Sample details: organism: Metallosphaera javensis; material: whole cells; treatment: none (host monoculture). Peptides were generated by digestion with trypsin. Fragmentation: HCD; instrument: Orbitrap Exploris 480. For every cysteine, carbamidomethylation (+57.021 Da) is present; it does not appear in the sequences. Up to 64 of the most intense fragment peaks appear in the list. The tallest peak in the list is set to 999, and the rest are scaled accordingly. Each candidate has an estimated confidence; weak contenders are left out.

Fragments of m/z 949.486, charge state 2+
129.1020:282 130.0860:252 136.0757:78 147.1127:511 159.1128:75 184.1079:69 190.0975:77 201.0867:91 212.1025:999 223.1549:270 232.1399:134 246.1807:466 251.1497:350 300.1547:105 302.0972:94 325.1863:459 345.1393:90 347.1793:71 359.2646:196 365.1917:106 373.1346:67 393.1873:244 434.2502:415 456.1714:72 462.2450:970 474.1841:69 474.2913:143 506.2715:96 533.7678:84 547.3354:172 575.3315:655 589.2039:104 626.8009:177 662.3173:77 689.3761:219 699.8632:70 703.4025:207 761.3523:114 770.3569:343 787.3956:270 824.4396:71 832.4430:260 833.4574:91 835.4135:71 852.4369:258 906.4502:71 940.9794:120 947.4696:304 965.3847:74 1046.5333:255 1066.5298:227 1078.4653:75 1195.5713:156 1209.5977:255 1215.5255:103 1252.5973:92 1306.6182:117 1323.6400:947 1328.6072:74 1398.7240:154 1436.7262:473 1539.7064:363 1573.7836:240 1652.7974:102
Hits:
1. PNIHINYVDEGATDIVK 99%
Modifications: none | Formula: C84H132N22O28 | Calculated monoisotopic mass: 1896.9581 Da | Backbone bonds with an ion: 15 of 16 | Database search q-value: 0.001 | Cleavage: one end was not made by the enzyme | Order not shown by the fragments: P1-N2
Matched peaks:
129.1020 282 y1-H2O
130.0860 252 y1-NH3
136.0757 78 imm Y
147.1127 511 y1
159.1128 75 n/a
184.1079 69 a2
190.0975 77 n/a
201.0867 91 n/a
212.1025 999 b2
223.1549 270 int(IH-CO)
232.1399 134 n/a
246.1807 466 y2
251.1497 350 int(IH)
300.1547 105 n/a
302.0972 94 int(DEG)
325.1863 459 b3
345.1393 90 int(GATD)
347.1793 71 n/a
359.2646 196 y3
365.1917 106 int(NIH)
373.1346 67 int(DEGA)
393.1873 244 n/a
434.2502 415 a4
456.1714 72 n/a
462.2450 970 b4
474.1841 69 n/a
474.2913 143 y4
506.2715 96 n/a
533.7678 84 b9 2+
547.3354 172 a5
575.3315 655 b5
589.2039 104 n/a
626.8009 177 b11 2+
662.3173 77 b12 2+
689.3761 219 b6
699.8632 70 n/a
703.4025 207 y7
761.3523 114 b14-H2O 2+
770.3569 343 b14 2+
787.3956 270 y14 2+
824.4396 71 a7
832.4430 260 y8
833.4574 91 n/a
835.4135 71 b7-NH3
852.4369 258 b7
906.4502 71 n/a
940.9794 120 prec-NH3 2+
947.4696 304 y9
965.3847 74 n/a
1046.5333 255 y10
1066.5298 227 b9
1078.4653 75 n/a
1195.5713 156 b10
1209.5977 255 y11
1215.5255 103 n/a
1252.5973 92 b11
1306.6182 117 n/a
1323.6400 947 b12
1328.6072 74 n/a
1398.7240 154 n/a
1436.7262 473 y13
1539.7064 363 b14
1573.7836 240 y14
1652.7974 102 b15